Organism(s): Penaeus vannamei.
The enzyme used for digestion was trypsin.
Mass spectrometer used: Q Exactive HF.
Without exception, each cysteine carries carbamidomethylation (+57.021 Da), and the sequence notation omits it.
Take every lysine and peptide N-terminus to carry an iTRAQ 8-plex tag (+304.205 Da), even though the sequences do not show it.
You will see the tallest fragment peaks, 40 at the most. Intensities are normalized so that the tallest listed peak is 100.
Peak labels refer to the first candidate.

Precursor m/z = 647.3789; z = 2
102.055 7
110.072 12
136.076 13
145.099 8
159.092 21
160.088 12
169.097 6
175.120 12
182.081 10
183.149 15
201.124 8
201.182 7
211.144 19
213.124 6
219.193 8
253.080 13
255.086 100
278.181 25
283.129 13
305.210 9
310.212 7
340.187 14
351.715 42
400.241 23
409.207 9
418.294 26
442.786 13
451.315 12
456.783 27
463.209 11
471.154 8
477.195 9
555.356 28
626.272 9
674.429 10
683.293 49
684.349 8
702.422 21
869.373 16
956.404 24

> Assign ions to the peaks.
y1+ +Y 182.081
y2+ +T 283.129
b1+ +I 418.294
b2+ +H 555.356
b3+ +F 702.422
b4++ +P 400.241
b5++ +L 456.783
a3+ 674.429
int. PLV 310.212
imm H 110.072
imm Y 136.076
whole tag 305.210

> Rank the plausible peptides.
1. IHFPLVTY (confidence 99%)

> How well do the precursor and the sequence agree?
The calculated m/z is 647.3791, so the error is -0.2 ppm.

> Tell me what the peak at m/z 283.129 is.
The ion observed at m/z 283.129 is y2+. It represents the last 2 residues (TY), charge 1+.

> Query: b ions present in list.
b1, b2, b3, b4 and b5.